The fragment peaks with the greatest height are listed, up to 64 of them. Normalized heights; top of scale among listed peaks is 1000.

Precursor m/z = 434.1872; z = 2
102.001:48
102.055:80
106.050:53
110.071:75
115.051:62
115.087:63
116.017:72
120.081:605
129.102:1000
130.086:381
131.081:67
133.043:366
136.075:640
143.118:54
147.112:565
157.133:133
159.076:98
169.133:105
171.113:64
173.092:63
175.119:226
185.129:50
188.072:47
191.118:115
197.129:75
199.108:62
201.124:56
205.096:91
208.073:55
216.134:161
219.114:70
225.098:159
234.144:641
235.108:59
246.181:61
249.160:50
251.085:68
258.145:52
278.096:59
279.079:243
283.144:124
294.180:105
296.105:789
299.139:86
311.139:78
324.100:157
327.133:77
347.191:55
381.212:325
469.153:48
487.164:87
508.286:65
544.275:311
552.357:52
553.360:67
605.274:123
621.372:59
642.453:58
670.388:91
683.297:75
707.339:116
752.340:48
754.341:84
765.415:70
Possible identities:
1. C[+57.0215]YYFSK: 0.98
Molecular formula: C41H54N8O11S | Calculated mass: 866.3633 Da | Matched intensity: 65% | Bond coverage: 5 of 5 | Protein: C-type lectin domain family 2 member B (CLEC2B, Q92478) | Taxon: Homo sapiens | Observed mass: 866.360 Da | Order not fixed by the main ion series: none
Peaks accounted for: imm(F) (120.081), y1-18 (129.102), y1-17 (130.086), a1 (133.043), imm(Y) (136.075), y1 (147.112), y2-18 (216.134), y2 (234.144), internal FS (235.108), internal YF-28 (283.144), a2 (296.105), internal YY-28 (299.139), internal YF (311.139), b2 (324.100), internal YY (327.133), y3 (381.212), b3-18 (469.153), b3 (487.164), y4 (544.275), y5 (707.339)

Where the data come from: Derived from Homo sapiens. Protease: trypsin. The method of fragmentation was HCD.